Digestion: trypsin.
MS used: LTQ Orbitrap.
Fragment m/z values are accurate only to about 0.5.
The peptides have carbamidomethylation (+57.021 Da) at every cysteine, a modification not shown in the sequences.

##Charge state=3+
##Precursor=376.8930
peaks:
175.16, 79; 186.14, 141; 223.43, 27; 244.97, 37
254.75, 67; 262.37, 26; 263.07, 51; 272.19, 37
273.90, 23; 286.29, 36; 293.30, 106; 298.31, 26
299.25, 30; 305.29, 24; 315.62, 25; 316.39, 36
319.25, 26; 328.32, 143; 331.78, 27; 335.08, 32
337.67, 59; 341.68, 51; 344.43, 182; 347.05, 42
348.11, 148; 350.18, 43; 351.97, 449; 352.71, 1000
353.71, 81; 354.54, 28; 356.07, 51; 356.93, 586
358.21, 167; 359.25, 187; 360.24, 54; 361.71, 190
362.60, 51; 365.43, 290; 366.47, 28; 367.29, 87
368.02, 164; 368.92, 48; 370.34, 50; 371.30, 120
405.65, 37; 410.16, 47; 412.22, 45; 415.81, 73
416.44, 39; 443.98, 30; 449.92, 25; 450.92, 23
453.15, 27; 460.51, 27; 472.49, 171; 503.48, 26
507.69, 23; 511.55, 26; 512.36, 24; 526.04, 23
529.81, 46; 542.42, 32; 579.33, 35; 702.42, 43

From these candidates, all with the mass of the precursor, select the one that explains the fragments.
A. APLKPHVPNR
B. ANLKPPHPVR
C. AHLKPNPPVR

The answer is ANLKPPHPVR, option B. Matched b and y ions stand at 5 for A, 12 for B and 7 for C.

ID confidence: secure, 99%
Annotated peaks: 175.16: y1, 186.14: b2, 299.25: b3, 351.97: y6++, 371.30: y3, 472.49: y8++, 702.42: y6